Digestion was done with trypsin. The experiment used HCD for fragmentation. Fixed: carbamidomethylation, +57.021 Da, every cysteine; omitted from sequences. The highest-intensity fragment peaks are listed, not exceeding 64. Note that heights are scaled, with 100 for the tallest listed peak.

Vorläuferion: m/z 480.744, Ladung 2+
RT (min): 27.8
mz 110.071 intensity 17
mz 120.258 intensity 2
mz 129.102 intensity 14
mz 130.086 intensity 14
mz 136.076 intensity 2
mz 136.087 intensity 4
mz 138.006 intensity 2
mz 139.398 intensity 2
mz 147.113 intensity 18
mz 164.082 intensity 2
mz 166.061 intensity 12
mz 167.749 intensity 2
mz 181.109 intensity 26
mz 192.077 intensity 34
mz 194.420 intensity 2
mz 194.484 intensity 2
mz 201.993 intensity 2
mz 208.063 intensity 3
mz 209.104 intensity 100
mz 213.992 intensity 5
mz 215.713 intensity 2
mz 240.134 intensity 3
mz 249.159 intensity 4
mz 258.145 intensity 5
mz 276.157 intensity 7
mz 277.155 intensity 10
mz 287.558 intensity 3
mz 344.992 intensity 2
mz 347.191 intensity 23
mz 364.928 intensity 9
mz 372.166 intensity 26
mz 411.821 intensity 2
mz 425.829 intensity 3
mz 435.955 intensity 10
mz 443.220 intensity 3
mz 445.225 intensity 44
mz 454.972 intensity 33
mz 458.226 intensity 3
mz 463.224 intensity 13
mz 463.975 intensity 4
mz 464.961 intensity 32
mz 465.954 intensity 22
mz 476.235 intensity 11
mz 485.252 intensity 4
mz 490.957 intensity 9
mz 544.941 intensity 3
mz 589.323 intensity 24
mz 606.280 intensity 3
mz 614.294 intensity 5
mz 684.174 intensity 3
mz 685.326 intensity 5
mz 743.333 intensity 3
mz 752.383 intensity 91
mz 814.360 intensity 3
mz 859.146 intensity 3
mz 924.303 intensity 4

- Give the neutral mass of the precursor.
  It is 959.473 Da, since (m/z − 1.00728) × 2 gives that value.

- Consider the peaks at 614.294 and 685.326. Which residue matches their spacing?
  Subtraction gives 71.032, which matches the residue mass of alanine (A) (71.037).

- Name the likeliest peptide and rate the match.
  * AHYIEAEK (0.99)

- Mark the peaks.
  110.071 Imm-H, 129.102 y1-H2O+, 130.086 y1-NH3+, 136.076 Imm-Y, 147.113 y1+, 181.109 a2+, 209.104 b2+, 249.159 int YI-CO, 258.145 y2-H2O+, 276.157 y2+, 277.155 int YI, 347.191 y3+, 372.166 b3+, 445.225 y7++, 458.226 y4-H2O+, 476.235 y4+, 485.252 b4+, 589.323 y5+, 614.294 b5+, 685.326 b6+, 752.383 y6+

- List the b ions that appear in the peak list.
  b2, b3, b4, b5 and b6.

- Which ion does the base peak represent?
  It is b2+ at m/z 209.104: the first 2 residues (AH), charge 1+.

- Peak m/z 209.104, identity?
  m/z 209.104 = b2+; the first 2 residues (AH), charge 1+.

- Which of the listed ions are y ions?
  y1, y2, y3, y4, y5, y6 and y7.